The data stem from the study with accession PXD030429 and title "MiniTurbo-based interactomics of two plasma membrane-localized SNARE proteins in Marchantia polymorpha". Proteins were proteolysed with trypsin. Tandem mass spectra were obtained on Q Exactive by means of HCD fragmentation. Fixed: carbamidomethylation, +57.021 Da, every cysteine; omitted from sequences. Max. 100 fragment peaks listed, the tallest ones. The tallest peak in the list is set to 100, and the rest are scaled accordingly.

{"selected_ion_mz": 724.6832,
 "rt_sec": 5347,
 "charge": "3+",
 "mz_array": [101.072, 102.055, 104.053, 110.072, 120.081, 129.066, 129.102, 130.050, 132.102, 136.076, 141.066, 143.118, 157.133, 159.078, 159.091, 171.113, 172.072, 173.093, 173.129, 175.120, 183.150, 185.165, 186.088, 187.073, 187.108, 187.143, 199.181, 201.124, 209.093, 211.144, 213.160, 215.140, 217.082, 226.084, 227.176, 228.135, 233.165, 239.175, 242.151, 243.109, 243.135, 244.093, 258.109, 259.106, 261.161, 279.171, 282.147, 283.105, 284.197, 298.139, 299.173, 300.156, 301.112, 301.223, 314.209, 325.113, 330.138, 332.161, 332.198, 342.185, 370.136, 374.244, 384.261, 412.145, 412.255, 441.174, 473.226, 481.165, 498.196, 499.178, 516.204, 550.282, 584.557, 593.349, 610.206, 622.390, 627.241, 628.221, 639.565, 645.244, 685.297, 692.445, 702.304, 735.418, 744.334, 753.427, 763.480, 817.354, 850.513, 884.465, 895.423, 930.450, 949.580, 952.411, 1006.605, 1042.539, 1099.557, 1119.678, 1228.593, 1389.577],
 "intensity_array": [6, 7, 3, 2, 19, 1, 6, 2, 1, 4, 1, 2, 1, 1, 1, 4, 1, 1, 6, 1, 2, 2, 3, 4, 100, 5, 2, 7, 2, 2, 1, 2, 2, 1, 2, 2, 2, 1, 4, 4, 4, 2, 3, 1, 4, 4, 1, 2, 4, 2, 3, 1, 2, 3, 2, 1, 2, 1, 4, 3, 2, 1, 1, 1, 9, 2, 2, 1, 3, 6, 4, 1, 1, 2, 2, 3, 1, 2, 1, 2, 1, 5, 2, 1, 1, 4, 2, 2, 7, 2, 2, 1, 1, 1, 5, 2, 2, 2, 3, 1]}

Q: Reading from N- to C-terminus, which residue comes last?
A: Alanine (A)

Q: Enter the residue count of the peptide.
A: Number of residues: 22.

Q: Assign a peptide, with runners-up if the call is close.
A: {"LGIQPIMMSAGELESGNAGEPA": "99%"}

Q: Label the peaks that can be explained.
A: 101.072 = immonium Q; 102.055 = immonium E; 104.053 = immonium M; 143.118 = a2+; 171.113 = b2+; 187.108 = y2+; 243.109 = internal GNA; 258.109 = internal AGE; 284.197 = b3+; 298.139 = y3-H2O+; 299.173 = internal GIQ; 300.156 = internal GEL; 330.138 = internal SGNA; 342.185 = internal PIM; 384.261 = a4+; 412.255 = b4+; 473.226 = internal PIMM; 622.390 = b6+; 702.304 = y8+; 735.418 = b7-H2O+; 753.427 = b7+; 884.465 = b8+; 1042.539 = b10+; 1099.557 = b11+; 1228.593 = b12+

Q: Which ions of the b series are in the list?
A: b2, b3, b4, b6, b7, b8, b10, b11 and b12.

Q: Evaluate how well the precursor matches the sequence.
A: Theory gives m/z 724.6819; the error is then +1.8 ppm.

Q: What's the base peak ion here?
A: The peak at m/z 187.108 is assigned to y2+, which represents the last 2 residues (PA), charge 1+.

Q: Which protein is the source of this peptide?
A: Ribulose bisphosphate carboxylase/oxygenase activase, chloroplastic (AXG93_3242s1460, A0A176WIP6), residues 182 to 203; it is shared, with other genes numbering 1.